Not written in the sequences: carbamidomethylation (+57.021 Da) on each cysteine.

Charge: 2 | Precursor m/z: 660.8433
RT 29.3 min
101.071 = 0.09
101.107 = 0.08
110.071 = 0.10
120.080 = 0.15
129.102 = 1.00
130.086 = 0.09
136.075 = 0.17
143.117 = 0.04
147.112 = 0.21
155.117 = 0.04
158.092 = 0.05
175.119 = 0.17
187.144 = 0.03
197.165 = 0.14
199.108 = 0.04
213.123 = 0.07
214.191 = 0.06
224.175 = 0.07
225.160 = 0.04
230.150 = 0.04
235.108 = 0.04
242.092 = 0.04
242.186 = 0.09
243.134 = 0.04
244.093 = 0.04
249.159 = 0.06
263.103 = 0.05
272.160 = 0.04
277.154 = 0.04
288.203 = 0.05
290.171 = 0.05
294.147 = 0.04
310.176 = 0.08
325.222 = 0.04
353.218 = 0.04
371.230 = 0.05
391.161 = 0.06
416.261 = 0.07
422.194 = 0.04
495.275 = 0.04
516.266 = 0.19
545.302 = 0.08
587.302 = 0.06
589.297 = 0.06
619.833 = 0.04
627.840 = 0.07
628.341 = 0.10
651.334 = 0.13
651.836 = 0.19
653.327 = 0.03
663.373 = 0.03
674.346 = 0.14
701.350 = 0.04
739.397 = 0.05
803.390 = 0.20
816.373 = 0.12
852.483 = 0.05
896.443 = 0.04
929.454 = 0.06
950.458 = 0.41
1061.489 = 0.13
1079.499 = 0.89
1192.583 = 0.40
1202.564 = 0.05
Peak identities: 175.119 y1 +R; 288.203 y2 +L; 416.261 y3 +Q; 545.302 y4 +E; 674.346 y5 +E; 803.390 y6 +E; 950.458 y7 +F; 1079.499 y8 +E; 1192.583 y9 +I; 242.186 b2 +KI; 371.230 b3 +E; 158.092 y1-NH3; 1061.489 y8-H2O; 224.175 b2-H2O; 225.160 b2-NH3; 353.218 b3-H2O; 101.107 a1; 214.191 a2; 651.836 prec-H2O++; 243.134 internal IE; 101.071 imm(Q); 120.080 imm(F)
Likeliest peptide: KIEFEEEQLR, 99%
Mass error: -0.1 ppm; Matched intensity: 48%; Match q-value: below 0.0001; Source protein: Peptide chain release factor 2 (prfB, A0A0S3UK89); Taxon: Prevotella intermedia; Precursor neutral mass: 1319.672 Da

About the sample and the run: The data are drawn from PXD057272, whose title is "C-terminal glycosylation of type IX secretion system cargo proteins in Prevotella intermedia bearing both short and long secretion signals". Sample source (organism): Prevotella intermedia ATCC 25611 = DSM 20706. Sample details: strain: ATCC 25611; medium: brain-heart infusion and tryptic soy broth with hemin, vitamin K and cysteine; time: 24 h growth. Enzymatic digestion was performed using trypsin. MS used: Orbitrap Fusion Lumos.